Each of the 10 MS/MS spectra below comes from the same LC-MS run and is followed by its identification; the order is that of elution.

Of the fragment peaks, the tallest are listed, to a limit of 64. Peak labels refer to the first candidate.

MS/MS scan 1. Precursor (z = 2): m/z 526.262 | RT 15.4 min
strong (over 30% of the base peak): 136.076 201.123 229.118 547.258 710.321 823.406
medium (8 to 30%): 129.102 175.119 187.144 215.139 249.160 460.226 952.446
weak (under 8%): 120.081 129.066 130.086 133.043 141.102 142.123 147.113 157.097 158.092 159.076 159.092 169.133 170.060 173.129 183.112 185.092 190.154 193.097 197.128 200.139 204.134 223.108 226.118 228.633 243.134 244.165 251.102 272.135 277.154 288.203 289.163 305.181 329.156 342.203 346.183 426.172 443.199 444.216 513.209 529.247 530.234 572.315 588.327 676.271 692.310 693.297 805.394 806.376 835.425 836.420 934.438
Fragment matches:
mz,ion
175.119,y1
289.163,y2
346.183,y3
460.226,y4
547.258,y5
710.321,y6
823.406,y7
952.446,y8
229.118,b2
342.203,b3
158.092,y1-NH3
272.135,y2-NH3
329.156,y3-NH3
443.199,y4-NH3
529.247,y5-H2O
530.234,y5-NH3
692.310,y6-H2O
693.297,y6-NH3
805.394,y7-H2O
806.376,y7-NH3
934.438,y8-H2O
201.123,a2
215.139,internal-EI-CO
223.108,internal-YS-CO
243.134,internal-EI
249.160,internal-IY-CO
251.102,internal-YS
277.154,internal-IY
136.076,imm(Y)
Putative IDs:
- VEIYSNGNR	high, 99%
Modified residues: none
Monoisotopic mass: 1050.5094 Da
Cleavages seen: 8 of 8
Order taken from the database: none

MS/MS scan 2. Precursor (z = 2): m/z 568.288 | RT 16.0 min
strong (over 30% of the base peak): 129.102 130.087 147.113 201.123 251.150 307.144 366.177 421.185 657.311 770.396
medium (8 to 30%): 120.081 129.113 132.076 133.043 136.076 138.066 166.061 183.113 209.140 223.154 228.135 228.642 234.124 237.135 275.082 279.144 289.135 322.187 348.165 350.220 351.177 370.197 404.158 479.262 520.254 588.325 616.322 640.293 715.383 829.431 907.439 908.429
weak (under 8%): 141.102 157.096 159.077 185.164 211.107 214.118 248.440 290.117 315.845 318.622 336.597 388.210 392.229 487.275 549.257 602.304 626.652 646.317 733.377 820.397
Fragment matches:
mz,ion
147.113,y1
307.144,y2
421.185,y3
520.254,y4
657.311,y5
770.396,y6
366.177,b3
479.262,b4
616.322,b5
715.383,b6
829.431,b7
129.102,y1-H2O
130.087,y1-NH3
289.135,y2-H2O
290.117,y2-NH3
404.158,y3-NH3
640.293,y5-NH3
211.107,b2-H2O
348.165,b3-H2O
201.123,a2
588.325,a5
209.140,internal-HV-CO
214.118,internal-VN
223.154,internal-LH-CO
237.135,internal-HV
251.150,internal-LH
275.082,internal-NC[Carbamidomethyl]
350.220,internal-LHV
351.177,internal-HVN
388.210,internal-HLH
487.275,internal-HLHV
133.043,imm(C(cam))
Putative IDs:
- DLHLHVNC[Carbamidomethyl]K	high, 99%
Modified residues: carbamidomethylation on C8
Monoisotopic mass: 1134.5604 Da
Cleavages seen: 6 of 8
Order taken from the database: D1-H3

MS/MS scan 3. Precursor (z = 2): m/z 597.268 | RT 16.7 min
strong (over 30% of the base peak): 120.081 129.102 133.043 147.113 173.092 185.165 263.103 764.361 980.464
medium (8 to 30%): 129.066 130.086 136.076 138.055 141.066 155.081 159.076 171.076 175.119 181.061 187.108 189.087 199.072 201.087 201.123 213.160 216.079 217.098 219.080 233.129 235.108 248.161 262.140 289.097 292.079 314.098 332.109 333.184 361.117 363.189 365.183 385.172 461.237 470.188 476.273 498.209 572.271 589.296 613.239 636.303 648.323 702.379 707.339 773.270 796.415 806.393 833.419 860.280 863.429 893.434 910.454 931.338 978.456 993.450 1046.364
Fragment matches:
mz,ion
147.113,y1
262.140,y2
461.237,y4
589.296,y5
702.379,y6
833.419,y7
993.450,y8
201.087,b2
361.117,b3
129.102,y1-H2O
130.086,y1-NH3
572.271,y5-NH3
173.092,a2
133.043,imm(C(cam))
Putative IDs:
- AEC[Carbamidomethyl]MLQQADK	high, 99%
Modified residues: carbamidomethylation on C3
Monoisotopic mass: 1192.5216 Da
Cleavages seen: 7 of 9
Taxon: Gallus gallus
Order taken from the database: A1-E2, Q7-A8
Apparently also in the isolation window: ESDVGAC[Carbamidomethyl]LDTK (2+), giving y2 248.161, b3 332.109, y3 363.189, y4 476.273, y5 636.303, y6 707.339, y7 764.361, y8 863.429, y9 978.456

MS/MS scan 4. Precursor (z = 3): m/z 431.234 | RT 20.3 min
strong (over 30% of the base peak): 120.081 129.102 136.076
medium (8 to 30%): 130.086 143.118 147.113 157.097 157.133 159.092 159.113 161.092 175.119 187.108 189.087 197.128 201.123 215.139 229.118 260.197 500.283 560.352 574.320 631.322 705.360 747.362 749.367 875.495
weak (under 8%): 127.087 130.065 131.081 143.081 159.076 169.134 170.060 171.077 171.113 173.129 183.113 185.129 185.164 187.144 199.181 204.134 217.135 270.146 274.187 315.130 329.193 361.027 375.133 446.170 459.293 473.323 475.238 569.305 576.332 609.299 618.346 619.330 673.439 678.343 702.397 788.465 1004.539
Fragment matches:
mz,ion
147.113,y1
473.323,y4
560.352,y5
673.439,y6
788.465,y7
875.495,y8
1004.539,y9
189.087,b2
129.102,y1-H2O
130.086,y1-NH3
171.077,b2-H2O
270.146,b3-H2O
161.092,a2
Putative IDs:
- TSVESDISGLRK	high, 98%
Modified residues: none
Monoisotopic mass: 1290.6779 Da
Cleavages seen: 8 of 11
Taxon: Gallus gallus
Order taken from the database: T1-S2, G9-R11

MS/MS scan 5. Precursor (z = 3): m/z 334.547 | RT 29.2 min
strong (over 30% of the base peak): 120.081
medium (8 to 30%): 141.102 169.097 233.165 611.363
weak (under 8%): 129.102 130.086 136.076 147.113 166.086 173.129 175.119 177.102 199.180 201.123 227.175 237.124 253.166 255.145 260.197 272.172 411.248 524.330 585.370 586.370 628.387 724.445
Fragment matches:
mz,ion
175.119,y1
272.172,y2
628.387,y5
255.145,y2-NH3
411.248,y3-NH3
524.330,y4-NH3
611.363,y5-NH3
724.445,y6-NH3
233.165,a2
173.129,internal-LS-CO
199.180,internal-LL-CO
201.123,internal-LS
227.175,internal-LL
120.081,imm(F)
Putative IDs:
- FLLSLRPR	fairly high, 90%
Modified residues: none
Monoisotopic mass: 1000.6182 Da
Cleavages seen: 3 of 7
Taxon: Gallus gallus
Order taken from the database: F1-L3, S4-R6

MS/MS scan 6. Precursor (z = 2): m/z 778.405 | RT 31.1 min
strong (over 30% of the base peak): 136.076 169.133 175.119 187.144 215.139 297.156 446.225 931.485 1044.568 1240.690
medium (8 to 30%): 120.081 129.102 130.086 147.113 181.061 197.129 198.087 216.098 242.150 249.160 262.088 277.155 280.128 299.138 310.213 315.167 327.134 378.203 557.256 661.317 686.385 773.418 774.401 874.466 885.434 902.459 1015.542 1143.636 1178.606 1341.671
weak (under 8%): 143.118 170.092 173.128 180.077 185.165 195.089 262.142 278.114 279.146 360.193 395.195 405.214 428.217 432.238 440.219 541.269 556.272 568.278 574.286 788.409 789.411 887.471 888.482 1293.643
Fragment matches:
mz,ion
147.113,y1
262.142,y2
446.225,y4
574.286,y5
661.317,y6
774.401,y7
902.459,y8
1015.542,y9
1178.606,y10
1341.671,y11
215.139,b2
378.203,b3
541.269,b4
129.102,y1-H2O
130.086,y1-NH3
428.217,y4-H2O
556.272,y5-H2O
557.256,y5-NH3
885.434,y8-NH3
197.129,b2-H2O
360.193,b3-H2O
187.144,a2
198.087,internal-SQ-H2O
216.098,internal-SQ
242.150,internal-LQ
249.160,internal-IY-CO
277.155,internal-IY
299.138,internal-YY-CO
327.134,internal-YY
405.214,internal-YLQ
440.219,internal-IYY
568.278,internal-YYLQ
136.076,imm(Y)
Putative IDs:
- TIYYLQISQPSDK	high, 99%
Modified residues: none
Monoisotopic mass: 1554.7930 Da
Cleavages seen: 10 of 12
Taxon: Gallus gallus
Order taken from the database: T1-I2, P10-S11

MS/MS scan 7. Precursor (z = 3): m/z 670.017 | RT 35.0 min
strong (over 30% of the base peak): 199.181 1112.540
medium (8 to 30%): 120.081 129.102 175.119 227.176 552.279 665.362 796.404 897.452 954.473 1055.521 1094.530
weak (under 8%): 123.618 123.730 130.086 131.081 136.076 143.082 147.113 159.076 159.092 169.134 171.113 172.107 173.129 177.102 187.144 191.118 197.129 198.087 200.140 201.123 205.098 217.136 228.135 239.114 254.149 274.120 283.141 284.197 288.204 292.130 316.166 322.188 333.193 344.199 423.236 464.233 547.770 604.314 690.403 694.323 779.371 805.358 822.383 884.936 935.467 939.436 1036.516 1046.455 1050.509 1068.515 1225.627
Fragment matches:
mz,ion
147.113,y1
333.193,y2
464.233,y3
694.323,y5
822.383,y6
935.467,y7
1036.516,y8
690.403,b6
129.102,y1-H2O
130.086,y1-NH3
316.166,y2-NH3
805.358,y6-NH3
191.118,a2
120.081,imm(F)
159.092,imm(W)
Putative IDs:
- FAKPVFPGQTLQTEMWK	fairly high, 90%
Modified residues: none
Monoisotopic mass: 2007.0288 Da
Cleavages seen: 8 of 16
Taxon: Gallus gallus
Order taken from the database: F1-F6, P7-Q9, T13-E14
Apparently also in the isolation window: IIGTGTMLETFR (2+), giving y1 175.119, b2 227.176, b3 284.197, y2 322.188, y3 423.236, y4 552.279, y5 665.362, y6 796.404, y7 897.452, y8 954.473, y9 1055.521, y10 1112.540, y11 1225.627

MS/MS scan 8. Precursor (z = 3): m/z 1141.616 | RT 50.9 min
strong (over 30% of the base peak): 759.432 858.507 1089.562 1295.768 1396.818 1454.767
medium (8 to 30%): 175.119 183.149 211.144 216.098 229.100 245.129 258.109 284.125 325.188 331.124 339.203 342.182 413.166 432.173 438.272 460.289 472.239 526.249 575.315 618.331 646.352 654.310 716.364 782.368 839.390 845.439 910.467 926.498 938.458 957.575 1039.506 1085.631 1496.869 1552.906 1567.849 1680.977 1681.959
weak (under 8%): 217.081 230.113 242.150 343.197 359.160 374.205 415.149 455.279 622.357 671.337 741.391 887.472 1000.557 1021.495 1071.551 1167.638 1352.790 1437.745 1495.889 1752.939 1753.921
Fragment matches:
mz,ion
175.119,y1
460.289,y4
575.315,y5
646.352,y6
759.432,y7
858.507,y8
957.575,y9
1085.631,y10
1295.768,y12
1396.818,y13
1495.889,y14
1552.906,y15
1680.977,y16
1167.638,y22++
343.197,b3
472.239,b4
716.364,b6
926.498,b8
1089.562,b9
325.188,b3-H2O
1071.551,b9-H2O
183.149,internal-PL-CO
211.144,internal-PL
217.081,internal-DT
230.113,internal-TQ
242.150,internal-LQ
245.129,internal-PF
258.109,internal-QE
284.125,internal-PGE
339.203,internal-PLQ
342.182,internal-PFP
374.205,internal-PLY
413.166,internal-PGEE
438.272,internal-PLQV
526.249,internal-PGEEL
618.331,internal-PFPLY
654.310,internal-PGEELQ
Putative IDs:
- LTQEPFPLYPGEELQQGVTPLQVVLADTALR	high, 99%
Modified residues: none
Monoisotopic mass: 3421.8133 Da
Cleavages seen: 18 of 30
Order taken from the database: L1-Q3, P5-F6, P7-L8, P10-Q15, P20-L21, T28-L30

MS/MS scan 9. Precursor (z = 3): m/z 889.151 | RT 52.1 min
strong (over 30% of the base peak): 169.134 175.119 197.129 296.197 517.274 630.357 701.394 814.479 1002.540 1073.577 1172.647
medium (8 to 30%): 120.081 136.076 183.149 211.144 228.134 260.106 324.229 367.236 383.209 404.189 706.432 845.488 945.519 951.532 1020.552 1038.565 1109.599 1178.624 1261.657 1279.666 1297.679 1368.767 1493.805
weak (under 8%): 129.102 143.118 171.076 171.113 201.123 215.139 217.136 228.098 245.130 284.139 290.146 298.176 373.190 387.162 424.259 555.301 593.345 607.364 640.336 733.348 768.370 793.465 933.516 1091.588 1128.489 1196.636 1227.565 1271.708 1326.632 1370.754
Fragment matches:
mz,ion
175.119,y1
290.146,y2
404.189,y3
517.274,y4
630.357,y5
701.394,y6
814.479,y7
945.519,y8
1002.540,y9
1073.577,y10
1172.647,y11
1271.708,y12
1368.767,y13
211.144,b2
324.229,b3
607.364,b5
706.432,b6
793.465,b7
951.532,b9
1038.565,b10
1109.599,b11
1196.636,b12
1297.679,b13
1493.805,b15
387.162,y3-NH3
933.516,b9-H2O
1020.552,b10-H2O
1091.588,b11-H2O
1178.624,b12-H2O
1279.666,b13-H2O
183.149,a2
143.118,internal-VA-CO
169.134,internal-PV-CO
171.113,internal-VA
197.129,internal-PV
217.136,internal-ML-CO
228.134,internal-IN
245.130,internal-ML
260.106,internal-AGM
284.139,internal-PW
296.197,internal-PVV
298.176,internal-TPV
367.236,internal-PVVA
373.190,internal-WVS
383.209,internal-PWV
424.259,internal-PVVAG
555.301,internal-PVVAGM
593.345,internal-PLPWV
Putative IDs:
- LPLPWVSGTSASTPVVAGMLALINDR	high, 98%
Modified residues: none
Monoisotopic mass: 2664.4309 Da
Cleavages seen: 22 of 25
Taxon: Gallus gallus
Order taken from the database: L1-P2, P4-W5, G8-T9
Apparently also in the isolation window: VYAVAAHDDADVVITEIGGTVGDIESLPFLEAIR (4+), giving y7 845.488, b11 1128.489, b12 1227.565, b13 1326.632

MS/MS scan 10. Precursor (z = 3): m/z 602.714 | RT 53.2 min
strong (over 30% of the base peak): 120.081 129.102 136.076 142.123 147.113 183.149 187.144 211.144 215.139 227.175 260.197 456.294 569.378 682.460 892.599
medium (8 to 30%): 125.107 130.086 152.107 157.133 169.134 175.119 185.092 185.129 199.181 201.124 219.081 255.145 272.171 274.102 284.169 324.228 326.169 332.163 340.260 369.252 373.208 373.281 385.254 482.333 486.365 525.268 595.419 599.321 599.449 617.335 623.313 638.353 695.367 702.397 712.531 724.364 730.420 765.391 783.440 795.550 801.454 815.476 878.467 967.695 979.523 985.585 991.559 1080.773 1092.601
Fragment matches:
mz,ion
175.119,y1
272.171,y2
385.254,y3
456.294,y4
569.378,y5
682.460,y6
795.550,y7
892.599,y8
219.081,b2
332.163,b3
617.335,b6
730.420,b7
801.454,b8
255.145,y2-NH3
599.321,b6-H2O
783.440,b8-H2O
324.228,internal-LPL
340.260,internal-LLL
369.252,internal-ALAL
Putative IDs:
- M[Oxidation]ALLTALALPLLLALPR	high, 99%
Modified residues: oxidation on M1
Monoisotopic mass: 1805.1212 Da
Cleavages seen: 13 of 16
Taxon: Gallus gallus
Order taken from the database: M1-A2, L4-A6

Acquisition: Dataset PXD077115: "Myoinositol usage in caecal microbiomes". Source species: Gallus gallus. The peptides come from proteins digested with trypsin. Tandem mass spectra were obtained on Q Exactive HF by means of HCD fragmentation.